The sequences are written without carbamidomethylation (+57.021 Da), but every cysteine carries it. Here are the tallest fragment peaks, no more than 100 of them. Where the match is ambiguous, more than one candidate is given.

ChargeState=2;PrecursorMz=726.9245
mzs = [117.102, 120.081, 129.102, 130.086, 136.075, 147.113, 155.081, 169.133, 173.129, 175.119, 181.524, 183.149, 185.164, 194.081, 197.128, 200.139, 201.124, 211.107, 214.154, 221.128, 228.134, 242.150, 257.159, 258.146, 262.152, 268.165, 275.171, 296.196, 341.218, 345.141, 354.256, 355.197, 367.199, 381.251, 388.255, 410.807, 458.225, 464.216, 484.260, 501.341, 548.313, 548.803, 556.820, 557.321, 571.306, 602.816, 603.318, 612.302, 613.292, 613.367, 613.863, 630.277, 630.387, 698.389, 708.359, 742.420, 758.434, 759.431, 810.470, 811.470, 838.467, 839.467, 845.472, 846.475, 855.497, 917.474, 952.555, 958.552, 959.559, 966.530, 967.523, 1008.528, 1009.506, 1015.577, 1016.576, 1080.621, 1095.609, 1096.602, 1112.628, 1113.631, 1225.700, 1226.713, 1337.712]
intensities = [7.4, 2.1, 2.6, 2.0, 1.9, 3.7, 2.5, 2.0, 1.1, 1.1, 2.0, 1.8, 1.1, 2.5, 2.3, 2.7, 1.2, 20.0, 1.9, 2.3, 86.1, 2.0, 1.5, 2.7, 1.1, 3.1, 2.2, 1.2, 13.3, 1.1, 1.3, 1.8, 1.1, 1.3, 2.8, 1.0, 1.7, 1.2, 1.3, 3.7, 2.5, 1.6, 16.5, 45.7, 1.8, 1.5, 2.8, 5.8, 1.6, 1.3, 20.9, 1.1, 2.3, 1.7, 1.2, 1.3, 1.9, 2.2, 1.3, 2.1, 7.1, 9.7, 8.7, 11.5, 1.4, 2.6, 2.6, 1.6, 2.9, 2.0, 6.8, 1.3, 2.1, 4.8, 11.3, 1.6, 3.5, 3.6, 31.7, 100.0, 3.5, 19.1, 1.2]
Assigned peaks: 147.11 is y1+ +K, 275.17 is y2+ +Q, 388.26 is y3+ +L, 501.34 is y4+ +L, 630.39 is y5+ +E, 758.43 is y6+ +Q, 845.47 is y7+ +S, 958.55 is y8+ +L, 1015.58 is y9+ +G, 1112.63 is y10+ +P, 556.82 is y10++, 613.37 is y11++ +L, 228.13 is b2+ +VQ, 341.22 is b3+ +L, 129.10 is y1-H2O+, 130.09 is y1-NH3+, 257.16 is y2-H2O+, 258.15 is y2-NH3+, 1095.61 is y10-NH3+, 211.11 is b2-NH3+, 200.14 is a2+, 268.17 is int LPG, 345.14 is int SQE, 355.20 is int PGLS, 381.25 is int LPGL, 458.23 is int LSQE, 612.30 is int PGLSQE
Candidates:
1) VQLPGLSQELLQK, probability 0.99
Chemical formula: C65H113N17O20 | Mass error: -0.2 ppm | Bond coverage: 11 of 12 | Neutral mass: 1451.834 Da

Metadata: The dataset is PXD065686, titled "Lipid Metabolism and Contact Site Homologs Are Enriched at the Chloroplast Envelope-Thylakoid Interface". The sample was taken from Lathyrus oleraceus. Sample details: material: chloroplast membrane fraction; extract: sucrose gradient membrane fraction, in-gel tryptic digest. Cleaved with trypsin. Instrument for these spectra: Orbitrap Eclipse.